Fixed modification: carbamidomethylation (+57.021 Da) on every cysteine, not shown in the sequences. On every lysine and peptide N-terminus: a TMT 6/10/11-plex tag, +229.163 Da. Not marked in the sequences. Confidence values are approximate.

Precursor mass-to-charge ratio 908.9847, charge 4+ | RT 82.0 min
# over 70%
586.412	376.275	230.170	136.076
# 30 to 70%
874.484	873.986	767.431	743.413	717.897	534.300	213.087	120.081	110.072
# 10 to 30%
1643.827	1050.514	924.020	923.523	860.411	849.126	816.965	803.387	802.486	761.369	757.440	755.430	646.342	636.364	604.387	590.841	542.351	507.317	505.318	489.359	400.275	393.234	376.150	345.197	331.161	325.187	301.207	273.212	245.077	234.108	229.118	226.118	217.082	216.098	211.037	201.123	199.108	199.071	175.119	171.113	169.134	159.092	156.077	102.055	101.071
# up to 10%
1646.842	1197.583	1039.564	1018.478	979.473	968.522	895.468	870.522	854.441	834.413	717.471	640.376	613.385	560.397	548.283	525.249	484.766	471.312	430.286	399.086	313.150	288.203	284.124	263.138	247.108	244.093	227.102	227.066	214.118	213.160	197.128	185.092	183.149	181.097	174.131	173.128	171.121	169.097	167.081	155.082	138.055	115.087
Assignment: DLKPETEYVVNVYSVVEDEYSEPLK isolated at M+1
P(correct): 0.80
Lower-ranked matches: DLKPETEYVVN(deam)VYSVVEDEYSEPLK, probability 0.05; anything else, probability 0.15
From protein: Collagen alpha-1(XII) chain (COL12A1, Q99715); Position in protein: 1443-1467; Neutral mass: 3631.910 Da (M+1 peak)
Peak identities (best match): y_1 at 376.275, y_2 at 489.359, y_3 at 586.412, y_5 at 802.486, b_1 at 345.197, b_7^2 at 636.364, b_8^2 at 717.897, b_9^2 at 767.431, b_10^2 at 816.965, b_11^2 at 873.986, b_12^2 at 923.523, y_5-NH3^2 at 393.234, b_14-H2O^2 at 1039.564, a_2 at 430.286, Imm-E at 102.055, Imm-Y at 136.076, intact tag at 230.170, b_11^2 M+1 at 874.484, b_12^2 M+1 at 924.020

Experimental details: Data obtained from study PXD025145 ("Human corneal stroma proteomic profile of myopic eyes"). Taxonomy: Homo sapiens. Sample details: run type: fraction series; material: corneal stroma tissue (surgical lenticule); clinical group: myopia; tmt channels: low myopia (3 pools) and high myopia (3 pools); fraction: fraction 5. Peptides were produced with trypsin as the protease. Fragmentation: HCD; instrument: Q Exactive.